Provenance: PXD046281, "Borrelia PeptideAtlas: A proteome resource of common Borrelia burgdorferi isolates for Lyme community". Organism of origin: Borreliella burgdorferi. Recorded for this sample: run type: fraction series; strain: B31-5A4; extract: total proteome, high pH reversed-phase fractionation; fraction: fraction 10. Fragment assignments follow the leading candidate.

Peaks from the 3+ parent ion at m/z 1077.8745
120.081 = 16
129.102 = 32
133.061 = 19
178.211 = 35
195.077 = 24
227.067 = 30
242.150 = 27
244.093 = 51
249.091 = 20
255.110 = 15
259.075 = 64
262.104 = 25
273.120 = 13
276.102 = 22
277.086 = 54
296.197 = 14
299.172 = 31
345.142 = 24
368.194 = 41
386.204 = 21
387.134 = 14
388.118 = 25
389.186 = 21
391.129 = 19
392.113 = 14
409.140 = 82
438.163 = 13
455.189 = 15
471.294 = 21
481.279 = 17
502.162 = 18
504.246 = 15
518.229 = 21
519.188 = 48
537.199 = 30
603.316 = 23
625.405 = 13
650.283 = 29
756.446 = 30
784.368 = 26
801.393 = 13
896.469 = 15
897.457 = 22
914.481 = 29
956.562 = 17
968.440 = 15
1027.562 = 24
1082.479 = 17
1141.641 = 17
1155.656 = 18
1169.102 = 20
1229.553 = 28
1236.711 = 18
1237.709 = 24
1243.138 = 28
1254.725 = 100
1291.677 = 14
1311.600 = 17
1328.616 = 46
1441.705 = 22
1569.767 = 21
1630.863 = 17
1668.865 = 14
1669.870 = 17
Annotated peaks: none made
Matches: no confident match
Precursor neutral mass: 3230.602 Da